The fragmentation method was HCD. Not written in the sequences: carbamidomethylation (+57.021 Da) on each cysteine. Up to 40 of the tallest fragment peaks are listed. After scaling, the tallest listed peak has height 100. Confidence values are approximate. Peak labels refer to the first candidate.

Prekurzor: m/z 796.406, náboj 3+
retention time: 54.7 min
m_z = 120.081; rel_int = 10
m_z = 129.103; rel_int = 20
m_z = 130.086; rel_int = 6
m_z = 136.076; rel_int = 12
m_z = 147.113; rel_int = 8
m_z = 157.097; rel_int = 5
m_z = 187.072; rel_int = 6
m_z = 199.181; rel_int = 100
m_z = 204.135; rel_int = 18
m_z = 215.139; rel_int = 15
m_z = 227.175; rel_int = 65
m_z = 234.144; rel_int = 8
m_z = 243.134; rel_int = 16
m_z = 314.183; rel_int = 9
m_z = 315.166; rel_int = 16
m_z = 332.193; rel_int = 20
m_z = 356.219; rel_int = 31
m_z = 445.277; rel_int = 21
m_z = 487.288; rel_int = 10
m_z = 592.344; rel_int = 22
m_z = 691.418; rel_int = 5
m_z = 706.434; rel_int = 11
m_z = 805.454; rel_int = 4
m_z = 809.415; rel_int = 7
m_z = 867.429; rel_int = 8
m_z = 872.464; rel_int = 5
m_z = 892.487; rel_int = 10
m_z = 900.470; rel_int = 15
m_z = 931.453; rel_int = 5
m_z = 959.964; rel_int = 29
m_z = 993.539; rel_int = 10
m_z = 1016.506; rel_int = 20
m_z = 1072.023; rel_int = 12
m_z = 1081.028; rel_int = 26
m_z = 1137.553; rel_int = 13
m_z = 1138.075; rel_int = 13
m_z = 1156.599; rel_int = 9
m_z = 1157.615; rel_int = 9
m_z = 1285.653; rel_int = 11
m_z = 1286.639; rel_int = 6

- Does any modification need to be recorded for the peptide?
  No modification to report.

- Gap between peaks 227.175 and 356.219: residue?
  Spacing 129.044 -> glutamate (E), residue mass 129.043.

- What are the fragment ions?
  147.113 -> y1 +K | 204.135 -> y2 +G | 332.193 -> y3 +Q | 445.277 -> y4 +L | 592.344 -> y5 +F | 691.418 -> y6 +V | 805.454 -> y7 +N | 892.487 -> y8 +S | 993.539 -> y9 +T | 1156.599 -> y10 +Y | 1285.653 -> y11 +E | 809.415 -> y14++ +GFK | 931.453 -> y16++ +ED | 959.964 -> y17++ +G | 1016.506 -> y18++ +L | 1081.028 -> y19++ +E | 227.175 -> b2 +IL | 356.219 -> b3 +E | 129.103 -> y1-H2O | 130.086 -> y1-NH3 | 314.183 -> y3-H2O | 315.166 -> y3-NH3 | 1072.023 -> y19-H2O++ | 199.181 -> a2 | 187.072 -> int GE | 215.139 -> int LE-CO | 243.134 -> int LE | 120.081 -> immonium F | 136.076 -> immonium Y

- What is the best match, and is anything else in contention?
  ILELGEDGFKEYTSNVFLQGK (confident)